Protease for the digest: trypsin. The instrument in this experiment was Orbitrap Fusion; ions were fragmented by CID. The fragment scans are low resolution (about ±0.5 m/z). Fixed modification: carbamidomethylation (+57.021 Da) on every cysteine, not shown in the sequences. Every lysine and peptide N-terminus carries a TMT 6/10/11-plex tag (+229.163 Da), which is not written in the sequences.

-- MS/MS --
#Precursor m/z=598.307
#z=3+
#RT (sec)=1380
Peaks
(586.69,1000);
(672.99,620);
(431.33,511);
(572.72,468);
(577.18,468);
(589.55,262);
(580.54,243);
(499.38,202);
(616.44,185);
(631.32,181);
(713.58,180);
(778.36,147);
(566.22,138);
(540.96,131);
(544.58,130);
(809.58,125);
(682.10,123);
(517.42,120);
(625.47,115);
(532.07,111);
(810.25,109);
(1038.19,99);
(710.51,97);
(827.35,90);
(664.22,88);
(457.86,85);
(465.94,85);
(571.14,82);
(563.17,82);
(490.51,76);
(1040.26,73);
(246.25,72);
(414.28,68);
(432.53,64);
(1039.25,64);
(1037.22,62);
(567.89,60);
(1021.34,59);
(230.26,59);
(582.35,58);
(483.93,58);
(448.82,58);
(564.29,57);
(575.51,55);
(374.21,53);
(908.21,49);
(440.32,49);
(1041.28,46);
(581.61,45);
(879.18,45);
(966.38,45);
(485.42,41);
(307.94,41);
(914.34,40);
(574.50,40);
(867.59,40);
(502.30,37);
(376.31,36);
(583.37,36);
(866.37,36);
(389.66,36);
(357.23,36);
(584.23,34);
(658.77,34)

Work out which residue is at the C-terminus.
Arginine, written R.

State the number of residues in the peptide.
15 residues in total.

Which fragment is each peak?
672.99 -> b11-H2O++, 431.33 -> y4, 572.72 -> b9-H2O++, 499.38 -> b3-H2O or b8-H2O++, 616.44 -> b10-H2O++, 631.32 -> y6, 713.58 -> b5, 778.36 -> y7, 540.96 -> y10++, 544.58 -> y5, 809.58 -> b6-H2O, 682.10 -> b11++, 517.42 -> b3, 625.47 -> b10++, 532.07 -> y10-H2O++, 810.25 -> b14++, 710.51 -> b12++, 827.35 -> b6, 457.86 -> b7++, 246.25 -> y2, 432.53 -> y4 iso1, 483.93 -> y9++, 374.21 -> y3, 440.32 -> y8++

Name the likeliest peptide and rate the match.
GETPVNSTM(+15.99)SIGQAR
P(correct): 99%

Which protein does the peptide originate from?
Guanine nucleotide-binding protein G(I)/G(S)/G(O) subunit gamma-3 (GNG3, P63215), residues 3 to 17.